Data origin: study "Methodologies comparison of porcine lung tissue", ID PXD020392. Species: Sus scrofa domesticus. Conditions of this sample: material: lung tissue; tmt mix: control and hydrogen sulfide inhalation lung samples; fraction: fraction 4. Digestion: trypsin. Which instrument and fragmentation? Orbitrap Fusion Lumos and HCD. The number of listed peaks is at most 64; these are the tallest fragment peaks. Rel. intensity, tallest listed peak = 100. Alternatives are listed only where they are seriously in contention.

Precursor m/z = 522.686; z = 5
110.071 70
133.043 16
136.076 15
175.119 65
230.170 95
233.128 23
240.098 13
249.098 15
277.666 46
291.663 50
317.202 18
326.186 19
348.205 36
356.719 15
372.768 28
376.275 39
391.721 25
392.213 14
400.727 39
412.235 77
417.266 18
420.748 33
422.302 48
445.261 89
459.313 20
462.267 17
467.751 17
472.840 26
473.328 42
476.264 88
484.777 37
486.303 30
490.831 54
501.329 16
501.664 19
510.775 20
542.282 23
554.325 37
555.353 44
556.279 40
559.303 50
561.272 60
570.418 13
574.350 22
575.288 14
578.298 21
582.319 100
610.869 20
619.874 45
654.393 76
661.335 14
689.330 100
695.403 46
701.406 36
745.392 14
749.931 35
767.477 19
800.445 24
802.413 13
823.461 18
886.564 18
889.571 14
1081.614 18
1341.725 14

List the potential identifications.
[+229.1629]-SQHLQQC[+57.0215]PYEEHVK[+229.1629]LVR (firm)

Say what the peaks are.
110.071  imm H
133.043  imm C(cam)
136.076  imm Y
175.119  y1
230.170  cleaved tag
291.663  b3++
317.202  b1
348.205  b4++
372.768  y4++
412.235  b5++
417.266  a2
422.302  y5++
445.261  b2
467.751  b6-NH3++
476.264  b6++
490.831  y6++
554.325  a3
555.353  y7++
556.279  b7++
570.418  int(VK[+229.1629]L)
582.319  b3
610.869  y8-H2O++
619.874  y8++
695.403  b4
701.406  y9++
749.931  y10++
823.461  b5

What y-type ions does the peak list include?
y1, y4, y5, y6, y7, y8, y9 and y10.